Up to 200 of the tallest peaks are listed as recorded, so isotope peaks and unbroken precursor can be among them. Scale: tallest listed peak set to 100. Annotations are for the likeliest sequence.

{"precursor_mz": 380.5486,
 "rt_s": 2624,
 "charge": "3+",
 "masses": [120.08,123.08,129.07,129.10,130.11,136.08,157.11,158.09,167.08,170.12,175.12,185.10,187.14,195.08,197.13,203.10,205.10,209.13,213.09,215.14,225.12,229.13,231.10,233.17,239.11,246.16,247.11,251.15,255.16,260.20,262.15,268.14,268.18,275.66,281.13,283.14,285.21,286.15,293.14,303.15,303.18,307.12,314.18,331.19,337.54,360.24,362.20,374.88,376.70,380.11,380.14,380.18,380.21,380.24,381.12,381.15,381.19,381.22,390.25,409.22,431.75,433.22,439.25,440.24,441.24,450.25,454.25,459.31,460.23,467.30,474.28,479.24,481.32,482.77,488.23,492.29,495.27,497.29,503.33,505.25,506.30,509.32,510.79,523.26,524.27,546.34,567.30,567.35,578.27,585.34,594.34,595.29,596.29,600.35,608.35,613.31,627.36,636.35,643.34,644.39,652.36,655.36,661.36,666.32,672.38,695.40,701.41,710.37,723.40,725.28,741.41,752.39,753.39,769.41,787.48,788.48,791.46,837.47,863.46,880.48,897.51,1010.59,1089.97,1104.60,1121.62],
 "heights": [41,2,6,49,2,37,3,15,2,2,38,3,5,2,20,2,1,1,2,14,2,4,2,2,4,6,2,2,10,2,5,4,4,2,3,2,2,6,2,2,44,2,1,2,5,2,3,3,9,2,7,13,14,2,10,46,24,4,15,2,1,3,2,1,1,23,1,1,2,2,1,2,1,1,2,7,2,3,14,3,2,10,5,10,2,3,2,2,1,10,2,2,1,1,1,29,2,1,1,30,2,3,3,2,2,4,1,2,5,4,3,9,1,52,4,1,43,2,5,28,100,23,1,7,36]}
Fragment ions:
120.08,Imm-F
129.07,int GA
136.08,Imm-Y
157.11,y1-H2O
158.09,y1-NH3
175.12,y1
205.10,int FG
215.14,a2
225.12,b2-H2O
229.13,y2-NH3
246.16,y2
255.16,b4-H2O++
285.21,int KR
286.15,y3-NH3
303.18,y3
337.54,y8+++
376.70,y6-NH3++
433.22,y4-NH3
450.25,y4
497.29,y8-NH3++
509.32,b4-H2O
613.31,y5
672.38,b5-H2O
752.39,y6-NH3
753.39,y6-NH3 M+1
769.41,y6
837.47,b6
880.48,y7-NH3
897.51,y7
1010.59,y8
Assignment: ELKRYFGAR (very high, 99%)
Elemental formula: C52H82N16O13
Calculated monoisotopic mass: 1138.6247 Da
Precursor error: -0.7 ppm
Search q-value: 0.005
Protein match: Ribosome quality control complex subunit TCF25 (TCF25, Q9BQ70)

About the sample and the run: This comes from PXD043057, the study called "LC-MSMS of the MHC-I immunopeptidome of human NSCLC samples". Origin (species): Homo sapiens. Sample details: material: lung tumor tissue; clinical group: non-small cell lung carcinoma; extract: MHC class I immunoprecipitation (W6/32), eluted peptides. No protease was used to prepare these peptides. Source instrument: orbitrap.